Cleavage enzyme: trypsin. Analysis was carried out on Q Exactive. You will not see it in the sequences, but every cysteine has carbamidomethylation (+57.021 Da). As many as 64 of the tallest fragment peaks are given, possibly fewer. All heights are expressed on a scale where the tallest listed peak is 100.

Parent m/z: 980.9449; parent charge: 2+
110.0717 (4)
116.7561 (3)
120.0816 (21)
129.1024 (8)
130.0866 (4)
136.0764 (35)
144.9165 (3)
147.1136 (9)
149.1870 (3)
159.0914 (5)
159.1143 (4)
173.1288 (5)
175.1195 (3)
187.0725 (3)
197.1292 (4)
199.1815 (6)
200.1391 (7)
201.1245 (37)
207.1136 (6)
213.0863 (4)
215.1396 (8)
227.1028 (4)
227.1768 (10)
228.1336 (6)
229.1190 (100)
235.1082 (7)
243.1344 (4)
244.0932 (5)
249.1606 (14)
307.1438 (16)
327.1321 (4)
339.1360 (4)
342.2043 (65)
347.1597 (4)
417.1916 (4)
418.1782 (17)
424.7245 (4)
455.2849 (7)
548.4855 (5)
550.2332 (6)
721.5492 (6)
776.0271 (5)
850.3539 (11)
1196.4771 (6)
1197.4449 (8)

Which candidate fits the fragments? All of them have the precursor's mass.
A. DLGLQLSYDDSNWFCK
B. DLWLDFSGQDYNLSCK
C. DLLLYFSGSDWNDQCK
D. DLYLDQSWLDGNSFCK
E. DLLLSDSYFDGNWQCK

C fits best. Totals of matched b and y ions: 3 for A, 3 for B, 8 for C, 3 for D and 5 for E.

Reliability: firm
Marked peaks: immonium F (120.08), y1-H2O (129.10), y1-NH3 (130.09), immonium Y (136.08), y1 (147.11), immonium W (159.09), LL-CO internal (199.18), a2 (201.12), FS-CO internal (207.11), LL internal (227.18), b2 (229.12), FS internal (235.11), DQ internal (244.09), y2 (307.14), b3 (342.20), y3-H2O (417.19), y3-NH3 (418.18), b4 (455.28), y4 (550.23), y6 (850.35), y10 (1196.48)